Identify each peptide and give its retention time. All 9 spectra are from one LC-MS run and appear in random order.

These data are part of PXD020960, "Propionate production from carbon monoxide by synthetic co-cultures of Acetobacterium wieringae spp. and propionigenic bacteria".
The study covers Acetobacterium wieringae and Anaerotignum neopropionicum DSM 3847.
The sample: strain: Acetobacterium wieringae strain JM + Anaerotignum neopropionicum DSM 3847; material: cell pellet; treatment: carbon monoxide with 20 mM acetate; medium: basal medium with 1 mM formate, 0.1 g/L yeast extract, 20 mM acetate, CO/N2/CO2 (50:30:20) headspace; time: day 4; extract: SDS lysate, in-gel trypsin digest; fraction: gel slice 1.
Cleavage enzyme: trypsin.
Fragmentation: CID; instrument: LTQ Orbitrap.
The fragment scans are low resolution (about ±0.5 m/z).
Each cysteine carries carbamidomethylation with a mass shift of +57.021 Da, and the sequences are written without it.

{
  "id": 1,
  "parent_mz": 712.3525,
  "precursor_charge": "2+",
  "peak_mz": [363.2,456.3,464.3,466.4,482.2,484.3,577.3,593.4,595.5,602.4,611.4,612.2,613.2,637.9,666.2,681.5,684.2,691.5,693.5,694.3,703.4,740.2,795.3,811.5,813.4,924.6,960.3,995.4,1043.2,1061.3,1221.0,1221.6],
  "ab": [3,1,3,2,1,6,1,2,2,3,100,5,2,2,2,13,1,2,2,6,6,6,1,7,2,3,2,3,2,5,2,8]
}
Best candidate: TTPEALAEFTSEK
Confidence: 0.99
Matched peaks:
* 611.4 = y5
* 1221.6 = y11
* 811.5 = y7
* 703.4 = precursor-H2O^2
* 740.2 = y6
* 1061.3 = b10
* 602.4 = y11-H2O^2
* 924.6 = y8
* 995.4 = y9
* 363.2 = y3
* 464.3 = y4
* 666.2 = b7-H2O
* 960.3 = b9
* 813.4 = b8
tR = 29.7 min

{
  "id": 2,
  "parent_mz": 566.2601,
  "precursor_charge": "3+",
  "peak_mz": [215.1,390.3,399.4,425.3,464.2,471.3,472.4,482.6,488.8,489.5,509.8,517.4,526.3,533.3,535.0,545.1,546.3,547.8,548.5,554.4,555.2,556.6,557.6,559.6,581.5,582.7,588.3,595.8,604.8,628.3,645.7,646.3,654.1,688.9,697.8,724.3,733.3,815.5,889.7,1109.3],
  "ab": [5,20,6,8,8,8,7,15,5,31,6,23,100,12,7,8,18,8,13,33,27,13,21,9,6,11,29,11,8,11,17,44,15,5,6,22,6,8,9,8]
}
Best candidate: ACATEISDNM(+15.99)VVNTR
Confidence: 0.99
Matched peaks:
* 526.3 = y9^2
* 646.3 = b6
* 489.5 = y4
* 588.3 = y5
* 517.4 = y9-H2O^2
* 724.3 = y13-H2O^2
* 390.3 = y3
* 546.3 = b10-H2O^2
* 482.6 = y8^2
* 533.3 = b5
* 595.8 = b11-H2O^2
* 582.7 = y10^2
* 628.3 = b6-H2O
* 471.3 = y4-H2O
* 1109.3 = b10
* 604.8 = b11^2
* 733.3 = b7
* 697.8 = y12^2
* 688.9 = y12-H2O^2
tR = 17.7 min

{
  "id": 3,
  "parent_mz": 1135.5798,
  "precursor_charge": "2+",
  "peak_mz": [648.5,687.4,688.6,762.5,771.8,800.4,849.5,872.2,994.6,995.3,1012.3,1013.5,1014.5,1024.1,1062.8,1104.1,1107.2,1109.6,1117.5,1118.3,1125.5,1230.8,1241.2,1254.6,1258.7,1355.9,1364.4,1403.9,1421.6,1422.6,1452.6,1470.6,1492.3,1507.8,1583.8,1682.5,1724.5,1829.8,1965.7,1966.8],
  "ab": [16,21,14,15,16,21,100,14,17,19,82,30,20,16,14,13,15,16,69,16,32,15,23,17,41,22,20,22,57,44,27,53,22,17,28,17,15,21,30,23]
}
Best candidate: NINVFVLDTEIYSNTGGQASK
Confidence: 0.90
Matched peaks:
* 849.5 = y9
* 1012.3 = y10
* 1421.6 = b12
* 1470.6 = y14
* 1422.6 = b12 M+1
* 1258.7 = b11
* 1125.5 = y11
* 1965.7 = b18
* 1013.5 = y10 M+1
* 1583.8 = y15
* 1452.6 = y14-H2O
* 1966.8 = b18 M+1
* 800.4 = b7
* 1829.8 = y17
* 687.4 = b6
* 995.3 = y10-NH3
* 1254.6 = y12
* 648.5 = y7
* 762.5 = y8
tR = 43.4 min

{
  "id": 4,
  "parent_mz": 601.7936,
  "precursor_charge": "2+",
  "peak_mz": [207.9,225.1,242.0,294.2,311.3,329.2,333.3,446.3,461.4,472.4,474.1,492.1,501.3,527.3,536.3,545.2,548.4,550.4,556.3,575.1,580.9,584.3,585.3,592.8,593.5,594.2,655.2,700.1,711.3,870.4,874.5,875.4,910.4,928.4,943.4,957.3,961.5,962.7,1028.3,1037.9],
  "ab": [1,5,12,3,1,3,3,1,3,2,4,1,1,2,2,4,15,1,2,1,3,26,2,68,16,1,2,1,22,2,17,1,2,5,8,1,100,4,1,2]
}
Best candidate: LQSYYSQSAR
Confidence: 0.99
Matched peaks:
* 961.5 = y8
* 592.8 = precursor-H2O^2
* 711.3 = y6
* 874.5 = y7
* 548.4 = y5
* 943.4 = y8-H2O
* 225.1 = b2-NH3
* 962.7 = y8 M+1
* 545.2 = y9^2
* 333.3 = y3
* 329.2 = b3
* 461.4 = y4
* 472.4 = y8-H2O^2
* 870.4 = b7
* 311.3 = b3-H2O
* 875.4 = y7 M+1
tR = 15.0 min

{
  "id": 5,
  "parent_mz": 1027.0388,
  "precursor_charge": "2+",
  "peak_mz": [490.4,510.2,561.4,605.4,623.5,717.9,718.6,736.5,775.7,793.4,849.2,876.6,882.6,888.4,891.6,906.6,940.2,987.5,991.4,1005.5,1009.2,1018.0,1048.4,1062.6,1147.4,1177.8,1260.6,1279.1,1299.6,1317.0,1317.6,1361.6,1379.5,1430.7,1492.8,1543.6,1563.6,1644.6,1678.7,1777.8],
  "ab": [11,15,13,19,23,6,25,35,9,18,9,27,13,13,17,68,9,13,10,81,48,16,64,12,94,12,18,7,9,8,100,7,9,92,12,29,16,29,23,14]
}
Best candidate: GVDHTILGIVGDTTLADVEK
Confidence: 0.90
Matched peaks:
* 1317.6 = y13
* 1147.4 = y11
* 1430.7 = y14
* 1005.5 = b10
* 906.6 = b9
* 1048.4 = y10
* 736.5 = b7
* 1543.6 = y15
* 1644.6 = y16
* 876.6 = y8
* 1678.7 = b17
* 623.5 = b6
* 605.4 = b6-H2O
* 1260.6 = y12
* 793.4 = b8
* 891.6 = y17^2
* 1018.0 = precursor-H2O^2
* 1563.6 = b16
* 510.2 = b5
* 1777.8 = b18
* 987.5 = b10-H2O
* 561.4 = y5
* 882.6 = y17-H2O^2
* 888.4 = b9-H2O
* 1492.8 = b15
* 1177.8 = b12
* 1062.6 = b11
* 490.4 = y4
* 991.4 = y9
* 940.2 = y18-H2O^2
* 1379.5 = b14
* 1299.6 = y13-H2O
* 1361.6 = b14-H2O
tR = 42.9 min

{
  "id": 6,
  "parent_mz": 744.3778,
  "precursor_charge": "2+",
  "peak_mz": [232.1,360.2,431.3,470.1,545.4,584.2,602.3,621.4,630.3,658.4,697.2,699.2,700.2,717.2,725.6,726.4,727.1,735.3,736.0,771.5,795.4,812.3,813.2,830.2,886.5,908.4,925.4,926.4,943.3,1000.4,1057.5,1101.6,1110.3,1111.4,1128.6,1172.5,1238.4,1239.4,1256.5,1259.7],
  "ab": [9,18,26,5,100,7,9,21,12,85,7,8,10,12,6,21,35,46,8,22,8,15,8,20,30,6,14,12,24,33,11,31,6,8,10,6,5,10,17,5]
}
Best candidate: IDSATNDIINAQGR
Confidence: 0.99
Matched peaks:
* 545.4 = y5
* 658.4 = y6
* 735.3 = precursor-H2O^2
* 1000.4 = y9
* 1101.6 = y10
* 886.5 = y8
* 431.3 = y4
* 943.3 = b9
* 771.5 = y7
* 621.4 = y12-H2O^2
* 830.2 = b8
* 360.2 = y3
* 1256.5 = b12
* 812.3 = b8-H2O
* 925.4 = b9-H2O
* 630.3 = y12^2
* 717.2 = b7
* 1057.5 = b10
* 1128.6 = b11
* 700.2 = b7-NH3
* 602.3 = b6
* 232.1 = y2
* 699.2 = b7-H2O
* 1111.4 = b11-NH3
* 584.2 = b6-H2O
* 1172.5 = y11
* 470.1 = b5-H2O
* 1259.7 = y12
tR = 20.8 min

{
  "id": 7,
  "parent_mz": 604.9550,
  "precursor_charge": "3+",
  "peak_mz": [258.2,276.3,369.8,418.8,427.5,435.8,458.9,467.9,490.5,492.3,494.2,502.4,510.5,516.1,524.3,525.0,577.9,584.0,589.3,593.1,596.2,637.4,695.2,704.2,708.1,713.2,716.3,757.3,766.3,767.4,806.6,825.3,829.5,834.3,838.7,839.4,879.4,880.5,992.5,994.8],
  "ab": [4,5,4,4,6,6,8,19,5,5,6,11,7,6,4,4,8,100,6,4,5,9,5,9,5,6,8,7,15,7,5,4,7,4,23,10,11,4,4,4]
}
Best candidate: HYKDM(+15.99)QDIEFTIEK
Confidence: 0.99
Matched peaks:
* 838.7 = y13^2
* 467.9 = b7^2
* 766.3 = y6
* 879.4 = y7
* 637.4 = y5
* 704.2 = b11-NH3^2 or b11-H2O^2
* 767.4 = y6 M+1
* 276.3 = y2
* 524.3 = b8^2
* 880.5 = y7 M+1
* 258.2 = y2-H2O
tR = 22.6 min

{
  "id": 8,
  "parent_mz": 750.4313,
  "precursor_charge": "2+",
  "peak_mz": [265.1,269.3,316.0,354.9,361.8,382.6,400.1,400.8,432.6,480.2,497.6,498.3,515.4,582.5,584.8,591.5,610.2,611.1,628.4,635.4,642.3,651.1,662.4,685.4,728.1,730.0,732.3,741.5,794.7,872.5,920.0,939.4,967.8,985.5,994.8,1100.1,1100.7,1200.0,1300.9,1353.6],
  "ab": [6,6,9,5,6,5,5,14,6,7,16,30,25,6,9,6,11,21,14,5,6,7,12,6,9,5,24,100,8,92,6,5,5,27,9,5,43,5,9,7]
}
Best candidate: QATVDLPLFPVTAK
Confidence: 0.99
Matched peaks:
* 741.5 = precursor-H2O^2
* 872.5 = y8
* 1100.7 = y10
* 498.3 = b5-NH3
* 985.5 = b9 or y9
* 515.4 = y5 or b5
* 611.1 = b6-NH3
* 628.4 = b6
* 662.4 = y6
* 610.2 = b6-H2O
* 1300.9 = y12
* 651.1 = y12^2
* 400.1 = b4
tR = 41.3 min

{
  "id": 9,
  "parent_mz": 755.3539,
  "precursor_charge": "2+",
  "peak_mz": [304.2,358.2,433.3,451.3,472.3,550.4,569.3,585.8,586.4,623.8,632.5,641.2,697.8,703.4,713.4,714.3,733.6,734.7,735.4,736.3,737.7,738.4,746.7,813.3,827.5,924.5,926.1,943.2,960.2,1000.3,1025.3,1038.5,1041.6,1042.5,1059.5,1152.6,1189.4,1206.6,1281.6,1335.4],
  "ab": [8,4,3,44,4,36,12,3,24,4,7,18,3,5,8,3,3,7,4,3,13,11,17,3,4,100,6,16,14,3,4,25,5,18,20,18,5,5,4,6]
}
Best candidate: DIENNPNYVFER
Confidence: 0.99
Matched peaks:
* 924.5 = y7
* 451.3 = y3
* 550.4 = y4
* 1038.5 = y8
* 586.4 = b5
* 1059.5 = b9
* 1152.6 = y9
* 641.2 = y10^2
* 1042.5 = b9-NH3
* 746.7 = precursor-H2O^2
* 569.3 = b5-NH3
* 713.4 = y5
* 304.2 = y2
* 632.5 = y10-H2O^2
* 1206.6 = b10
* 1041.6 = b9-H2O
* 1281.6 = y10
* 827.5 = y6
* 472.3 = b4
* 358.2 = b3
* 714.3 = y5 M+1
* 433.3 = y3-H2O
* 697.8 = y11^2
tR = 27.1 min